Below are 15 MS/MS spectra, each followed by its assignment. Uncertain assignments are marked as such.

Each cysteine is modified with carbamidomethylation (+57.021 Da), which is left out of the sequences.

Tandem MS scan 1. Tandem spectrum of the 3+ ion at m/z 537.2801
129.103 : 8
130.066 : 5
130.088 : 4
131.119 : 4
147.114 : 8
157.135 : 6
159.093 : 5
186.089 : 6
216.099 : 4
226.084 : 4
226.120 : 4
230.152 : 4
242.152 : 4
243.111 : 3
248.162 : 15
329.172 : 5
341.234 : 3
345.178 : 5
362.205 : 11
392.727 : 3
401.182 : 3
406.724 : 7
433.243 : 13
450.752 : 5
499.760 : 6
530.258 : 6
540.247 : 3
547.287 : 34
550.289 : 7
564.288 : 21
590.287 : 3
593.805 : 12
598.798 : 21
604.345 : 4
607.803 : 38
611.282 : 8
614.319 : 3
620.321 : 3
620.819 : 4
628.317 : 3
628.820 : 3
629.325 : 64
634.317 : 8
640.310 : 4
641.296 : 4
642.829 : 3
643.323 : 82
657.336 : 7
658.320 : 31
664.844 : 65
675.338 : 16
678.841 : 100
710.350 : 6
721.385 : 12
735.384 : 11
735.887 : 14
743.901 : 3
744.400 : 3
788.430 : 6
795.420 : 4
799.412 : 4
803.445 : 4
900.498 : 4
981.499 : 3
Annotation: nothing assigned
Proposed sequence: no peptide assigned
Precursor neutral mass: 1608.818 Da

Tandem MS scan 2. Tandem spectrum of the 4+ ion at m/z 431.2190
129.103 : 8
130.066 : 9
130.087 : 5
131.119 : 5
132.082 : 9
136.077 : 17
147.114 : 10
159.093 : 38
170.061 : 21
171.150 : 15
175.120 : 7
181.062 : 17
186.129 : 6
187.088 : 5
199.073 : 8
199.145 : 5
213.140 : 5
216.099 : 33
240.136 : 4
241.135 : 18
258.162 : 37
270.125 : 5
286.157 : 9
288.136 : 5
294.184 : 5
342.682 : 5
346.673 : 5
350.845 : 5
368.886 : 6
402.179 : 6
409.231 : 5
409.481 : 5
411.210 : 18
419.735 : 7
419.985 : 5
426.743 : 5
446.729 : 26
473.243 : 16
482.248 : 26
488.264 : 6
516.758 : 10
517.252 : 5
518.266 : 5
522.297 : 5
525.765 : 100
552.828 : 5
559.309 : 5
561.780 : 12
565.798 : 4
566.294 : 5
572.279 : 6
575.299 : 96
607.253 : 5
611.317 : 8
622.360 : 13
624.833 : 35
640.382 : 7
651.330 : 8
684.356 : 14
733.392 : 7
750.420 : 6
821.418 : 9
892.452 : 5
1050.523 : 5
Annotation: nothing assigned
Proposed sequence: not identified
Precursor neutral mass: 1720.847 Da

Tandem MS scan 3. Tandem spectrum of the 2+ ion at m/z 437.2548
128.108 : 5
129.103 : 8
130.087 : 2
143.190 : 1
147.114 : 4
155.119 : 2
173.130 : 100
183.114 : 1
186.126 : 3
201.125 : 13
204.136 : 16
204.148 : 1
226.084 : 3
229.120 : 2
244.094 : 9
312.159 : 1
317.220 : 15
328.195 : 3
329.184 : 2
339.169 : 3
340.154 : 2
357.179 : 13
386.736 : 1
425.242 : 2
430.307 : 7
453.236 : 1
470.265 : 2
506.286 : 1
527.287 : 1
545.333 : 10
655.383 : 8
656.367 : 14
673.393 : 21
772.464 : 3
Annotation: y1+ +K (147.114), y2+ +G (204.136), y3+ +L (317.220), y4+ +I (430.307), y5+ +D (545.333), y6+ +Q (673.393), y7+ +V (772.464), y7++ (386.736), b2+ +TV (201.125), b3+ +Q (329.184), y1-H2O+ (129.103), y1-NH3+ (130.087), y2-H2O+ (186.126), y6-H2O+ (655.383), y6-NH3+ (656.367), y6-H2O++ (328.195), b2-H2O+ (183.114), b3-NH3+ (312.159), a2+ (173.130), int DI (229.120), int QD (244.094), int QDI (357.179), int QDIL (470.265)
Proposed sequence: TVQDILGK (near certain)
Calculated monoisotopic mass: 872.4967 Da
Precursor error: -1.9 ppm
Share of listed intensity explained: 92%
Bonds covered: 7 of 7
Precursor neutral mass: 872.495 Da

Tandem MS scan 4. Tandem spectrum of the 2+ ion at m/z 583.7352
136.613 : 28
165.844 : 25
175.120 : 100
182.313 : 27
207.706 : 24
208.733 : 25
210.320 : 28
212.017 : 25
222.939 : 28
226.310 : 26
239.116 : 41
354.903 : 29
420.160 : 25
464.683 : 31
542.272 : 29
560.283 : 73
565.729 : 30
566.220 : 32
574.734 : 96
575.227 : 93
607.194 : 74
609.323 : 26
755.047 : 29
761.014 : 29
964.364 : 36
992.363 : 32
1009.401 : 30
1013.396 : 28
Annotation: nothing assigned
Proposed sequence: unassigned
Precursor neutral mass: 1165.456 Da

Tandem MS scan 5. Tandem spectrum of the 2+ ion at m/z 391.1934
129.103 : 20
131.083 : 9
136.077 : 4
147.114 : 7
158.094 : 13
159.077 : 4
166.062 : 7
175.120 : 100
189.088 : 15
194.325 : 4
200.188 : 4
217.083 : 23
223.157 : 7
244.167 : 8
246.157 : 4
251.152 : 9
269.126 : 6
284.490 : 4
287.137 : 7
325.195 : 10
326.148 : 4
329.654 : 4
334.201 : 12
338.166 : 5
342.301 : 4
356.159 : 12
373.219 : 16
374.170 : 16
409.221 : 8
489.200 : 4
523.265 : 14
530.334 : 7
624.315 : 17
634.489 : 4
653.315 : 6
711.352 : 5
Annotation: nothing assigned
Proposed sequence: no peptide assigned
Precursor neutral mass: 780.372 Da

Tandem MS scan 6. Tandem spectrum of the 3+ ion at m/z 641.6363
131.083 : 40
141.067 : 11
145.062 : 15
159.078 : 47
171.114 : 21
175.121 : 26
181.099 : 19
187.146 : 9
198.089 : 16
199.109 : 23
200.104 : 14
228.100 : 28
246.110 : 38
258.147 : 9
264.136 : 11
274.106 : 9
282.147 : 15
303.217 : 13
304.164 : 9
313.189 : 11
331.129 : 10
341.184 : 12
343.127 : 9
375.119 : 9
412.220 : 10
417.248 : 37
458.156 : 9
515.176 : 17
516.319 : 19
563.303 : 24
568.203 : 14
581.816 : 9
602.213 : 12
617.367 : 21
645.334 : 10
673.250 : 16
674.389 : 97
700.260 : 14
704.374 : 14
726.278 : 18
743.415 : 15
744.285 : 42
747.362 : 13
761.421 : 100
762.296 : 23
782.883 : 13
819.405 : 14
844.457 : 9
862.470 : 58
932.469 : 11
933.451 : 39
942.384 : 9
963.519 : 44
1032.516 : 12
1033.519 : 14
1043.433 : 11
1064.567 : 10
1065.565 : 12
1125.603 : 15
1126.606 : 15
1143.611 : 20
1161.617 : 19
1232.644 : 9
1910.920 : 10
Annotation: nothing assigned
Proposed sequence: unassigned
Precursor neutral mass: 1921.887 Da

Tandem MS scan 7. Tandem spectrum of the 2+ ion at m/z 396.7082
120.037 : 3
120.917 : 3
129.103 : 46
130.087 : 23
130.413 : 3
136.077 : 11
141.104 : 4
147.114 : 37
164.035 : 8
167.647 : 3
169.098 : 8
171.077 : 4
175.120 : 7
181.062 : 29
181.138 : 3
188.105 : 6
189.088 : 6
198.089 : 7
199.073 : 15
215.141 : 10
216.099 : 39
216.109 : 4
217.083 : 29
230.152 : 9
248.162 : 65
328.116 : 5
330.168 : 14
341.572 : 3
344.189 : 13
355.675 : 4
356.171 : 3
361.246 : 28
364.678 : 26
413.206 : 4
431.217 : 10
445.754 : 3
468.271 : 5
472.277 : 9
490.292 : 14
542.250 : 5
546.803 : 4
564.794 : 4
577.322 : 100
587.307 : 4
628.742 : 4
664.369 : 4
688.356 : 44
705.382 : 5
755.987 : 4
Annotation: y1+ +K (147.114), y2+ +T (248.162), y3+ +L (361.246), y4+ +E (490.292), y5+ +S (577.322), y6+ +Q (705.382), b2+ +SQ (216.099), y1-H2O+ (129.103), y1-NH3+ (130.087), y2-H2O+ (230.152), y4-H2O+ (472.277), y6-NH3+ (688.356), y6-H2O++ (344.189), b2-H2O+ (198.089), b2-NH3+ (199.073), a2+ (188.105), int SE-CO (189.088), int LT (215.141), int SE (217.083), int SEL (330.168), int SELT (431.217)
Proposed sequence: SQSELTK (near certain)
Calculated monoisotopic mass: 791.4025 Da
Precursor error: -0.8 ppm
Share of listed intensity explained: 76%
Bonds covered: 6 of 6
Precursor neutral mass: 791.402 Da

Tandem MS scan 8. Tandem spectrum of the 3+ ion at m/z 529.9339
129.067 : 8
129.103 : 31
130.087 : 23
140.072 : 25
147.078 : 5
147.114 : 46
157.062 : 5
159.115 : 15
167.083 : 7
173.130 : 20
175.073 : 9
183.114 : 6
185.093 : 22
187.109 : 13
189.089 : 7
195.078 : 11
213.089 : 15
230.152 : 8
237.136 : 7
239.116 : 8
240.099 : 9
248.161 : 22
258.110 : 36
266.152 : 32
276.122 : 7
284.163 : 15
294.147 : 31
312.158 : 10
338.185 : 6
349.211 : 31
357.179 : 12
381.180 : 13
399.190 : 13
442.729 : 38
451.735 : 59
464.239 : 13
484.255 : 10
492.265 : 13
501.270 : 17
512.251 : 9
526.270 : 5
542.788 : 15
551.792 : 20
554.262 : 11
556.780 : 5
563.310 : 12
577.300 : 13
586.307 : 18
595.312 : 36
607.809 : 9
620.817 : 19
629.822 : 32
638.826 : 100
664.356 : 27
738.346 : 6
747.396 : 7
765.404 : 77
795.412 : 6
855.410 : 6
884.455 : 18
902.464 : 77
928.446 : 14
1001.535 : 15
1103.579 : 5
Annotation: nothing assigned
Proposed sequence: unidentified
Precursor neutral mass: 1586.780 Da

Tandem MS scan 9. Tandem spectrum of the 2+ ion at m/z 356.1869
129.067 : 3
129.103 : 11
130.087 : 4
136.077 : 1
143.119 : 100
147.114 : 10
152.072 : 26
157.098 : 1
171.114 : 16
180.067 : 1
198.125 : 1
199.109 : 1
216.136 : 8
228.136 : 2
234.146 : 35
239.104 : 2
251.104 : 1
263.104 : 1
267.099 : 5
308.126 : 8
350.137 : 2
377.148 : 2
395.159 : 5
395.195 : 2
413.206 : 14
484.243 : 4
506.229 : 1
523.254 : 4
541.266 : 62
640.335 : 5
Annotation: nothing assigned
Proposed sequence: no peptide assigned
Precursor neutral mass: 710.359 Da

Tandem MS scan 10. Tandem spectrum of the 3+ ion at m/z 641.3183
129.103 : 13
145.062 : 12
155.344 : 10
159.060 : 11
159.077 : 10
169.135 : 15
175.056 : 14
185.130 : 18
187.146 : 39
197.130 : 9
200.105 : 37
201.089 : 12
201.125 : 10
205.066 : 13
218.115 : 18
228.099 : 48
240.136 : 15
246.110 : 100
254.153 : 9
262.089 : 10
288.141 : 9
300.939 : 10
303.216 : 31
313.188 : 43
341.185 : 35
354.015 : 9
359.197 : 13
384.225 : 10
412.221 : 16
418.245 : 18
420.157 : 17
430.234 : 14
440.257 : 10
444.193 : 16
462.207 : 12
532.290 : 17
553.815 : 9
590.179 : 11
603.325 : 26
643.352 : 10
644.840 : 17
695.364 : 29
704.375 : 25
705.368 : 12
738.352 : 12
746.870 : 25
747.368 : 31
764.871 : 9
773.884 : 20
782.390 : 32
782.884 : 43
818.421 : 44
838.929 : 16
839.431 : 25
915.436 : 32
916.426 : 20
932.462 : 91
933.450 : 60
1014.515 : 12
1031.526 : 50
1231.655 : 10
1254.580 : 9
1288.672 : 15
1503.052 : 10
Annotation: nothing assigned
Proposed sequence: no peptide assigned
Precursor neutral mass: 1920.933 Da

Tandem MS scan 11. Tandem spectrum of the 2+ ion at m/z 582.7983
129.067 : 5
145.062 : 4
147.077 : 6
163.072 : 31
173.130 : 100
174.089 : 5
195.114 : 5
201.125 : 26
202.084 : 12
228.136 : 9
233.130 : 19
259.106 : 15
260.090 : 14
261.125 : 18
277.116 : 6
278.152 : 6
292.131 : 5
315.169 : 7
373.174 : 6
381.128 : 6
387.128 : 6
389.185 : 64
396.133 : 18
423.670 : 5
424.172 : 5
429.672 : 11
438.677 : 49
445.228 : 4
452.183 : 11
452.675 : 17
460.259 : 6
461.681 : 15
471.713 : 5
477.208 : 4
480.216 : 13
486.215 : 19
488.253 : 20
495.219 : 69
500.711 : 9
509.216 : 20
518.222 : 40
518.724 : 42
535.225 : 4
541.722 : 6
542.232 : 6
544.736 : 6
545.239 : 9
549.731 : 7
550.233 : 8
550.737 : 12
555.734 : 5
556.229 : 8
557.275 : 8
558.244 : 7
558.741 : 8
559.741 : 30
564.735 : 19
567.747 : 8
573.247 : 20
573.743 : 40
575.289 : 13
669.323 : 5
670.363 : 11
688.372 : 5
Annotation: nothing assigned
Proposed sequence: unassigned
Precursor neutral mass: 1163.582 Da

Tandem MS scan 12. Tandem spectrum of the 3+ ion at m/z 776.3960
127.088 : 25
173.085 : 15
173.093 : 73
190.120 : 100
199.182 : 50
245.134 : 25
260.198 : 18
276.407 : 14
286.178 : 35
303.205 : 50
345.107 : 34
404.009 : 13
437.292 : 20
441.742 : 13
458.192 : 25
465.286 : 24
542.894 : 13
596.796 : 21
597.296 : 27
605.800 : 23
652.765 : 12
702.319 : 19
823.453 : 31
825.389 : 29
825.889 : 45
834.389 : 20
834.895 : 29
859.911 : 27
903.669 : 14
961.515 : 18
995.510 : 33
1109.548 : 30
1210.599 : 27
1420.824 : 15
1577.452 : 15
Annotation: nothing assigned
Proposed sequence: no confident match
Precursor neutral mass: 2326.166 Da

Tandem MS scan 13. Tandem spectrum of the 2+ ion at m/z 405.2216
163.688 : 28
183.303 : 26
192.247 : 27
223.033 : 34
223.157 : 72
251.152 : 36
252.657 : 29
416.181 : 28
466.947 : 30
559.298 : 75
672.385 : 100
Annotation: nothing assigned
Proposed sequence: no peptide assigned
Precursor neutral mass: 808.429 Da

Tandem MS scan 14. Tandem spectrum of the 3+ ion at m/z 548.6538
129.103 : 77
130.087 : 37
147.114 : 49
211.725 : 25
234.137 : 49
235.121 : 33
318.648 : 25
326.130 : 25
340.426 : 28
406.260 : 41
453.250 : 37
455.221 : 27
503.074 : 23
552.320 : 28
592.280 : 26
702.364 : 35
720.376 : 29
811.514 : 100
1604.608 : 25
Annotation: y1+ +K (147.114), y7+ (811.514), y7++ (406.260), b2+ +HP (235.121), b5+ +DLE (592.280), b6+ +K (720.376), y1-H2O+ (129.103), y1-NH3+ (130.087), b6-H2O+ (702.364), int PNLQ (453.250), int PDLE (455.221), int PNLQV (552.320)
Proposed sequence: HPDLEKIPNLQVIK (very likely)
Calculated monoisotopic mass: 1642.9406 Da
Precursor error: -0.7 ppm
Share of listed intensity explained: 72%
Bonds covered: 5 of 13
Precursor neutral mass: 1642.940 Da

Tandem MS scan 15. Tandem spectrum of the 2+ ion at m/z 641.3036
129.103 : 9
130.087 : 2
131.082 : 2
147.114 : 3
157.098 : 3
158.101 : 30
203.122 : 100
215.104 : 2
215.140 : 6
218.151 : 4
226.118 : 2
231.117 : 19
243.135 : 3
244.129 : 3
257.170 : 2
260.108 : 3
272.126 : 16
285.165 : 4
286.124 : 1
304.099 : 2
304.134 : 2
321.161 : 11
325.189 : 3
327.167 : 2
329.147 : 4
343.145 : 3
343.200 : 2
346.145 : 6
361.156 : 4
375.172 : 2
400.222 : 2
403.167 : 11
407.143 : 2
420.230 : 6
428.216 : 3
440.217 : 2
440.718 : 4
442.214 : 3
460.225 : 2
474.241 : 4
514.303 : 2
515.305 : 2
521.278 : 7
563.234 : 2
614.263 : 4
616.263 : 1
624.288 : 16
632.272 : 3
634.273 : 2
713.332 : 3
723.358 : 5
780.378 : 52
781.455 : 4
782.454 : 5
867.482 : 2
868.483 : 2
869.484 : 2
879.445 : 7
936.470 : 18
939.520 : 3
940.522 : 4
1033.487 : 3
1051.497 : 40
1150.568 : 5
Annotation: nothing assigned
Proposed sequence: not identified
Precursor neutral mass: 1280.593 Da

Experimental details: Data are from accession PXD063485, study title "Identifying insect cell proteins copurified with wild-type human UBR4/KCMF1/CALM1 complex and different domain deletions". organism=Trichoplusia ni. Human UBR4/KCMF1/CALM1 E4 ubiquitin ligase complexes (wild type and deletions of the KCMF1 ZZ-DZB domain, the UBR4 BS2 domain or the UBR4 UBL domain) were purified from insect cells. LC-MS identified insect proteins that copurify with the complexes, looking for proteins lost on domain deletion. Digests with three proteases were used to map the native N-termini of the copurified proteins. Each run is a combined search result covering several complex variants. Complexes overexpressed in High Five cells, purified by HisTrap and size-exclusion chromatography; in-solution urea denaturation, DTT/IAA, digestion with trypsin, LysC or AspN (semi-specific N-terminal search); Orbitrap Exploris 480. Sample conditions: strain: High Five cells; material: purified recombinant human UBR4/KCMF1/CALM1 complex with copurified insect proteins; extract: HisTrap affinity and size-exclusion purification. Proteolysis: trypsin. How were the spectra acquired? On Orbitrap Exploris 480, using HCD.